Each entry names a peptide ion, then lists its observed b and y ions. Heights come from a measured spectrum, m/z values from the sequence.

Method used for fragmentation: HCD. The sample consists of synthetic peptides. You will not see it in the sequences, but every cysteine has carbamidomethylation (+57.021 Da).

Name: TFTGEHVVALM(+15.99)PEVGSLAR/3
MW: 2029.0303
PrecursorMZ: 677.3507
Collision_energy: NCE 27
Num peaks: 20
175.119 40 y1
249.123 70 b2
414.732 400 y8++
446.272 20 y4
471.738 60 b9++
488.250 70 y9++
503.294 210 y5
528.280 70 b10++
601.797 70 b11++
602.362 200 y6
673.294 30 b6
731.405 50 y7
772.362 60 b7
828.457 999 y8
871.431 90 b8
891.464 60 y17++
942.468 190 b9
975.493 40 y9
1055.552 210 b10
1202.587 140 b11

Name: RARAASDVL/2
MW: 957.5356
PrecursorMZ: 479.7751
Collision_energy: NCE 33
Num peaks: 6
132.102 50 y1
231.170 20 y2
307.180 20 b6++
364.694 999 b7++
414.228 60 b8++
802.442 20 y8

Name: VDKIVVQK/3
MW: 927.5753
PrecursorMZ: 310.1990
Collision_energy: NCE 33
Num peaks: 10
147.113 999 y1
215.103 59 b2
275.171 842 y2
343.198 294 b3
357.747 78 y6++
374.240 881 y3
456.282 783 b4
473.308 685 y4
555.350 137 b5
586.392 588 y5

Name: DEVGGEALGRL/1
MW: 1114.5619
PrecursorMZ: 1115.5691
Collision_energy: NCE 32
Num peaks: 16
245.077 60 b2
288.203 40 y2
344.145 40 b3
345.224 40 y3
458.188 50 b5
458.309 40 y4
529.346 280 y5
587.231 100 b6
658.268 140 b7
658.388 40 y6
715.410 50 y7
771.352 60 b8
772.431 50 y8
871.500 400 y9
984.474 150 b10
1000.542 999 y10